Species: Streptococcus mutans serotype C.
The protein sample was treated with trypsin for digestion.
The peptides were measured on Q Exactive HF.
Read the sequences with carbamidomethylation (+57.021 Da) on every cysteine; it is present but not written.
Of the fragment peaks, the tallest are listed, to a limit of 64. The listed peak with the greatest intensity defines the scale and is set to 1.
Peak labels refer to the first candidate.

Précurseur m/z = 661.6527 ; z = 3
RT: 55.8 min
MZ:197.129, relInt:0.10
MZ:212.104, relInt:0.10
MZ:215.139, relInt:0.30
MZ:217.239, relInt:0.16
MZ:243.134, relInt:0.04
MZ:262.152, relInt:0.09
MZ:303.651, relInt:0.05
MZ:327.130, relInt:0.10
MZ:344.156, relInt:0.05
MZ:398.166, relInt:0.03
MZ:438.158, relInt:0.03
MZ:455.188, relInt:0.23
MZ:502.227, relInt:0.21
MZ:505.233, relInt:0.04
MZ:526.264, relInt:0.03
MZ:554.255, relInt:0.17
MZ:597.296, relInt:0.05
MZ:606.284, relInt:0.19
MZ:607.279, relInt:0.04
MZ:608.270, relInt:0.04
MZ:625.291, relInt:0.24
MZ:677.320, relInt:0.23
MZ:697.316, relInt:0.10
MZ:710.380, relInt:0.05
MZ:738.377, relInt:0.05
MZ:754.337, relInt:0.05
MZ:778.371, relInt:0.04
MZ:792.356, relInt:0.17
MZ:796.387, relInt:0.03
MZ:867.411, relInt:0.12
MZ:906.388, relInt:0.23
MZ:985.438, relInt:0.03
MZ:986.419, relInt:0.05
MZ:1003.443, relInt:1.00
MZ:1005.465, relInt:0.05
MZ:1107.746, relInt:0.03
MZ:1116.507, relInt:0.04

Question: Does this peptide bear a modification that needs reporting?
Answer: None to report.

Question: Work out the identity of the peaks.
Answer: 1003.443 -> y9; 215.139 -> a2; 677.320 -> y6; 906.388 -> y8; 455.188 -> PDGGQ internal; 502.227 -> y9++; 606.284 -> y5; 554.255 -> PDGGQV internal; 792.356 -> y7; 867.411 -> b9; 697.316 -> b7; 327.130 -> PND internal; 212.104 -> PN internal; 262.152 -> y2; 986.419 -> y9-NH3; 303.651 -> y5++; 243.134 -> b2; 505.233 -> y4; 1116.507 -> y10; 778.371 -> b8-H2O; 796.387 -> b8; 985.438 -> y9-H2O; 398.166 -> PNDA internal

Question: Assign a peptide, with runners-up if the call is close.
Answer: EIPDGGQVAIPNDATNESR (very strong, 99%)

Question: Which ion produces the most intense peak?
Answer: Ion y9 is the peak at m/z 1003.443: the last 9 residues (PNDATNESR), charge 1+.

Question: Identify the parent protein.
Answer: Lipoprotein (IGS65_008920, A0AAX1K2N1), residues 132 to 150.

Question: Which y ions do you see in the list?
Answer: y2, y4, y5, y6, y7, y8, y9 and y10.